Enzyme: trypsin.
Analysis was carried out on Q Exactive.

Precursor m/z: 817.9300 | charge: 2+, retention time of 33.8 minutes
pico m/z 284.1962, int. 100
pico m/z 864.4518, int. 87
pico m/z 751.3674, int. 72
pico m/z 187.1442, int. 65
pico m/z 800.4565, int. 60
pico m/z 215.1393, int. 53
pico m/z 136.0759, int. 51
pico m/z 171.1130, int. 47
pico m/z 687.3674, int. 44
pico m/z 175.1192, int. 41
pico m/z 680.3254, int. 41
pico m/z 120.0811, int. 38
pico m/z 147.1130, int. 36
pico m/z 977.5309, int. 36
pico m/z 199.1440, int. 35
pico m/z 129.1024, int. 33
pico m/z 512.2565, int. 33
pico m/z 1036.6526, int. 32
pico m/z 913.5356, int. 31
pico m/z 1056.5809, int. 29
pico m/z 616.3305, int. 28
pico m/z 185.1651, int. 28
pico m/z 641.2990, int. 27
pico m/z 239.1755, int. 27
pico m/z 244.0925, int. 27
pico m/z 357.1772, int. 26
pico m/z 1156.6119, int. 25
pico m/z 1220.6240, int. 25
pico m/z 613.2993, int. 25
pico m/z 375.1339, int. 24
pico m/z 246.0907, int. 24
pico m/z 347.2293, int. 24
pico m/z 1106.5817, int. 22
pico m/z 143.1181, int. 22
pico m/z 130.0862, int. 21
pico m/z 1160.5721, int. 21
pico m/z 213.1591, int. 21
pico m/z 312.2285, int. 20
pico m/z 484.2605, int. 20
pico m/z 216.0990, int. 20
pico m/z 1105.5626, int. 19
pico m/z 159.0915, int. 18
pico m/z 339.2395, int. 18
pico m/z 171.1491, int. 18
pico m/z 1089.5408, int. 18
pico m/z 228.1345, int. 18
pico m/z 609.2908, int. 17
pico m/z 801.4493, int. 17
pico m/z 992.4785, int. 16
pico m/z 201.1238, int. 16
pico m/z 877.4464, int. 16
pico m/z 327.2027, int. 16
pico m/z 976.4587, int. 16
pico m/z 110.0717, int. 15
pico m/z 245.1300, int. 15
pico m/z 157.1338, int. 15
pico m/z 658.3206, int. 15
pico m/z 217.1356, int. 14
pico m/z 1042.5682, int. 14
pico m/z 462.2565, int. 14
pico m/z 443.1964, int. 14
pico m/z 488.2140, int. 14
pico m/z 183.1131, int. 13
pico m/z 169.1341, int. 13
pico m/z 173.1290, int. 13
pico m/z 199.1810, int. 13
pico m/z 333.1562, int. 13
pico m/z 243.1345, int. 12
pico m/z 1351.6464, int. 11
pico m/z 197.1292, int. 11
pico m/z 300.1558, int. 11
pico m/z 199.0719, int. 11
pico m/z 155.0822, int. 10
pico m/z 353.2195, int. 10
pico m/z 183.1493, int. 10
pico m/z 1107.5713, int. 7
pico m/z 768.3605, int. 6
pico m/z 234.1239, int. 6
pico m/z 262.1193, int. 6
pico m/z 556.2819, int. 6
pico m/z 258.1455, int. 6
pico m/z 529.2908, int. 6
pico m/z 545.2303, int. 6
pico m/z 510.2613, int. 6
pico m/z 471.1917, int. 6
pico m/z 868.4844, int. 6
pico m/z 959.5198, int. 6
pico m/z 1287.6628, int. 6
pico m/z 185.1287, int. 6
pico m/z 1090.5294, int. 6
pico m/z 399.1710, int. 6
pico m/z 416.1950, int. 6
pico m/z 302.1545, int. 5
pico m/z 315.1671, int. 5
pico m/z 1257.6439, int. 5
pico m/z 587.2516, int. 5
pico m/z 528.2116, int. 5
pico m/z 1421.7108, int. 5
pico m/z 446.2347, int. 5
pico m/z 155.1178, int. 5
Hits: {"IGLMNEILAAM[Oxidation]DTVK": "99%"}
Theoretical neutral mass: 1633.8419 Da
Error: +2.2 ppm
Share of listed intensity explained: 46%
Backbone bonds with an ion: 12 of 14
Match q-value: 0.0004
Observed mass: 1633.845 Da
Order not fixed by the main ion series: I1-G2, T13-V14
Peak assignments: y1 147.1130 | y3 347.2293 | y4 462.2565 | y5 609.2908 | y6 680.3254 | y7 751.3674 | y8 864.4518 | y9 977.5309 | y10 1106.5817 | y11 1220.6240 | y12 1351.6464 | b2 171.1130 | b3 284.1962 | b5 529.2908 | b6 658.3206 | y1-H2O 129.1024 | y1-NH3 130.0862 | y6-CH4SO 616.3305 | y7-CH4SO 687.3674 | y8-CH4SO 800.4565 | y9-CH4SO 913.5356 | y9-H2O 959.5198 | y10-NH3 1089.5408 | y12-CH4SO 1287.6628 | b5-NH3 512.2565 | b6-NH3 641.2990 | a2 143.1181 | int. GLM 302.1545 | int. NEI 357.1772 | int. MNE 375.1339 | int. GLMN 416.1950 | int. LMNE 488.2140